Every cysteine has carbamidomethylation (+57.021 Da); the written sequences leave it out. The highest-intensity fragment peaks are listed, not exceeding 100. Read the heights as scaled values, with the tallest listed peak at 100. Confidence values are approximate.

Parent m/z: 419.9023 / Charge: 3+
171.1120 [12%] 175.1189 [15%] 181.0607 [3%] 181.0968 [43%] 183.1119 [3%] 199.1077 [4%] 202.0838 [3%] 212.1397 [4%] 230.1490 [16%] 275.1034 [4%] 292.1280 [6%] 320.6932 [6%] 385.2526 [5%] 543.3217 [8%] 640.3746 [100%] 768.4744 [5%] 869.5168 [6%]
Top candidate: TPSGFKPVPTAR 90%
Mods: none | Chemical formula: C57H92N16O16 | Error: -2.1 ppm | Matched intensity: 81% | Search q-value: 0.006 | Observed mass: 1256.685 Da | Order taken from the database: T1-P2, S3-F5, V8-A11
Interpreted peaks: 171.1120: a2, 175.1189: y1, 181.0968: b2-H2O, 199.1077: b2, 292.1280: int. SGF, 320.6932: y6 2+, 543.3217: y5, 640.3746: y6, 768.4744: y7

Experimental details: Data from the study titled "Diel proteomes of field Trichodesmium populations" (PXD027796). Recorded for this sample: organism: Trichodesmium; material: colonies of mixed morphology; setting: open ocean surface, subtropical Atlantic; extract: SDS protein extract, tryptic digest. The enzyme used for digestion was trypsin. The mass spectrometer used for acquisition was Q Exactive HF.